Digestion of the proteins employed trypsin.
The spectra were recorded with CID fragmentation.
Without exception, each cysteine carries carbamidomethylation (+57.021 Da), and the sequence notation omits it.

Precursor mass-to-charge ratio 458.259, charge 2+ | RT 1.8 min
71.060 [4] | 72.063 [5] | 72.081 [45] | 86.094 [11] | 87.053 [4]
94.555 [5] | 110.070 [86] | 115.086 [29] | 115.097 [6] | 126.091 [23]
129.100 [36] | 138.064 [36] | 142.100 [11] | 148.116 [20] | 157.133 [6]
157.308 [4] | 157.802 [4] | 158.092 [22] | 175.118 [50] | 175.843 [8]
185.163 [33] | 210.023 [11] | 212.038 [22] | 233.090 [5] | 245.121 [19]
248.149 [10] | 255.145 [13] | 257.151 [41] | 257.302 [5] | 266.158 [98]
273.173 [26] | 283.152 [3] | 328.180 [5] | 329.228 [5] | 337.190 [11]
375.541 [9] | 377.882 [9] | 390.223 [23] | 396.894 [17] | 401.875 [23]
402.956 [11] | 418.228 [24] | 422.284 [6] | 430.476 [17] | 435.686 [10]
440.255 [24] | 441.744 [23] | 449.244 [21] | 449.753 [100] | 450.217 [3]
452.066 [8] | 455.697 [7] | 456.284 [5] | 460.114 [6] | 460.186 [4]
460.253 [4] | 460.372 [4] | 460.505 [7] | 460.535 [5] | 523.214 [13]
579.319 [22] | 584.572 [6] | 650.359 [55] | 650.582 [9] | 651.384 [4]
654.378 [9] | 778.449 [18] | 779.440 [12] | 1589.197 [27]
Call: HKAFAVSR
Posterior probability: 99%
Formula: C41H66N14O10; Calculated monoisotopic mass: 914.5086 Da; Matched intensity: 37%; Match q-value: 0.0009; Observed mass: 914.503 Da; Stretches of unproven order: F4-V6
Annotated peaks: y1 +R at 175.12, y5 at 579.32, y6 +A at 650.36, y7 +K at 778.45, b2 +HK at 266.16, b3 +A at 337.19, b6 +FAV at 654.38, y1-NH3 at 158.09, y2-NH3 at 245.12, b2-H2O at 248.15, p-H2O^2+ at 449.24, imm(V) at 72.08, imm(H) at 110.07